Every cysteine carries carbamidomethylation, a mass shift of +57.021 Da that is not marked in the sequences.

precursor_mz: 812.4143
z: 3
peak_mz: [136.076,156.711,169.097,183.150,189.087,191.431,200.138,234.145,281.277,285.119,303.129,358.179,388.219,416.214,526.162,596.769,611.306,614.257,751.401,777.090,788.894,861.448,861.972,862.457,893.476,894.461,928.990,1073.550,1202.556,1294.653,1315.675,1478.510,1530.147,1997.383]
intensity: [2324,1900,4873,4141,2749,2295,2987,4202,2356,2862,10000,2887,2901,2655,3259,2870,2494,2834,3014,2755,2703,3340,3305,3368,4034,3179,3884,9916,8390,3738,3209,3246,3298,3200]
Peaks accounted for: y2 234.145 | y7 751.401 | y10 1073.550 | y11 1202.556 | y12 1315.675 | y16++ 893.476 | y17++ 928.990 | b2 189.087 | b3 303.129 | b4 416.214 | y8-H2O 861.448 | b3-H2O 285.119 | a4 388.219 | AP internal 169.097 | PIM[Oxidation] internal 358.179 | imm Y 136.076 | y8-H2O 13C 862.457
Assignment: TSNLYAPIM[Oxidation]LLEGHQGEIFASK (0.90)
Monoisotopic mass: 2434.2202 Da | Share of listed intensity explained: 60% | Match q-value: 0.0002 | Source protein: U5 small nuclear ribonucleoprotein 40 kDa protein (LOC113503864, A0A7E5WNS6) | Measured neutral mass: 2434.221 Da | Stretches of unproven order: T1-S2, P7-L10, G13-Q15, G16-A20, S21-K22

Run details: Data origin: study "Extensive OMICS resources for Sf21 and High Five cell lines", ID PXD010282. Species listed for the study: Spodoptera frugiperda and Trichoplusia ni. Conditions of this sample: strain: High Five; material: cells; extract: tryptic peptides, high pH reversed-phase prefractionated; method: MaxQuant Andromeda peak list, HCD FTMS. Protein cleavage by trypsin. Peaks come from MaxQuant's processed lists, in which most multiply charged fragments are given as 1+.